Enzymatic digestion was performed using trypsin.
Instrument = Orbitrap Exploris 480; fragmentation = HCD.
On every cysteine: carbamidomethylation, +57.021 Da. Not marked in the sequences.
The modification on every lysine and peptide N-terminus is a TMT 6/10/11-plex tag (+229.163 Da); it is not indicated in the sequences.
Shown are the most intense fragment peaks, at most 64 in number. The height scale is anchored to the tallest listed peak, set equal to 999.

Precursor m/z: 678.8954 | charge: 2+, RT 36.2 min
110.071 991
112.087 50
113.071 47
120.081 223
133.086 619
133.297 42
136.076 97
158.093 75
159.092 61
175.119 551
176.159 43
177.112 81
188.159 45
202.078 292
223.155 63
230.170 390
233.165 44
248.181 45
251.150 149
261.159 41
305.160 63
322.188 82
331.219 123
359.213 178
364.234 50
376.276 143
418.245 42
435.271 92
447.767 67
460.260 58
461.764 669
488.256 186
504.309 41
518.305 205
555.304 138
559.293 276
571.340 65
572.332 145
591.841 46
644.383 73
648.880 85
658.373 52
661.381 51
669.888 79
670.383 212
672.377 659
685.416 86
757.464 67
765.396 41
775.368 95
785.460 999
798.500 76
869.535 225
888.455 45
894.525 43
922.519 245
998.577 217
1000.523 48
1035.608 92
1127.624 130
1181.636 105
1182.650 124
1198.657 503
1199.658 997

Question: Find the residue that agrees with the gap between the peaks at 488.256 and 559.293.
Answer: Taking the difference yields 71.037, in agreement with alanine (A), residue mass 71.037.

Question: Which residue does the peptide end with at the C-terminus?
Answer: R (arginine).

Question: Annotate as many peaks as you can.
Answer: 175.12 y1+ +R, 322.19 y2+ +F, 435.27 y3+ +L, 572.33 y4+ +H, 685.42 y5+ +I, 798.50 y6+ +L, 869.54 y7+ +A, 998.58 y8+ +E, 359.21 b1+ +E, 488.26 b2+ +E, 559.29 b3+ +A, 672.38 b4+ +L, 785.46 b5+ +I, 922.52 b6+ +H, 461.76 b6++, 1035.61 b7+ +L, 518.31 b7++, 591.84 b8++ +F, 158.09 y1-NH3+, 305.16 y2-NH3+, 418.25 y3-NH3+, 555.30 y4-NH3+, 331.22 a1+, 460.26 a2+, 644.38 a4+, 757.46 a5+, 894.53 a6+, 669.89 precursor-H2O++, 670.38 precursor-NH3++, 223.16 int IH-CO, 233.17 int LF-CO, 251.15 int IH, 261.16 int LF, 364.23 int LIH, 110.07 imm(H), 112.09 imm(R-NH3), 120.08 imm(F), 230.17 intact tag

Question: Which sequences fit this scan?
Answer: EEALIHLFR (0.99)